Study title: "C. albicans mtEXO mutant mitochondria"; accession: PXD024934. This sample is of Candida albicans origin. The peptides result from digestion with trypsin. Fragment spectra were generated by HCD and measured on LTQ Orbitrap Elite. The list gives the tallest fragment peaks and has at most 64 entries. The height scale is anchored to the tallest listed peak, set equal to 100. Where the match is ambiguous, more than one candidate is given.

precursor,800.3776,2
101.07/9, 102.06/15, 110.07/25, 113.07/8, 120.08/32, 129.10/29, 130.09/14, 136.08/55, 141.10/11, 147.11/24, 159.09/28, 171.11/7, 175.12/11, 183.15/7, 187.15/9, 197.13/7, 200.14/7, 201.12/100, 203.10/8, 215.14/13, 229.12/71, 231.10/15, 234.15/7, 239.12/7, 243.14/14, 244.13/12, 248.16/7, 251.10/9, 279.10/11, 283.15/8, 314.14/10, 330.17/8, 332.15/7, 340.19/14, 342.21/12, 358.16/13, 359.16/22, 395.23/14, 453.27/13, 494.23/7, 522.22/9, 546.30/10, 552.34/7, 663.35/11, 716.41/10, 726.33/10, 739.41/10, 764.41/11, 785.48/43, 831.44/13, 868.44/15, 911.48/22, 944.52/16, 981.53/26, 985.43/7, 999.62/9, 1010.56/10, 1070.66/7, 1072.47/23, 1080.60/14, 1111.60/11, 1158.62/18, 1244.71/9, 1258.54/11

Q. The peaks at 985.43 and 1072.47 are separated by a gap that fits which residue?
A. With a residue mass of 87.03, serine (S) matches the gap of 87.04.

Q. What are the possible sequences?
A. DILWSC[Carbamidomethyl]VTYEADK
Estimated confidence: almost certain, 99%

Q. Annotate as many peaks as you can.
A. 102.06 [imm E] | 129.10 [y1-H2O] | 130.09 [y1-NH3] | 136.08 [imm Y] | 147.11 [y1] | 159.09 [imm W] | 201.12 [a2] | 229.12 [b2] | 244.13 [y2-H2O] | 342.21 [b3] | 726.33 [y6] | 985.43 [y8] | 1072.47 [y9] | 1258.54 [y10]

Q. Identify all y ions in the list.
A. y1, y6, y8, y9 and y10.

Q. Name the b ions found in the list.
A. b2 and b3.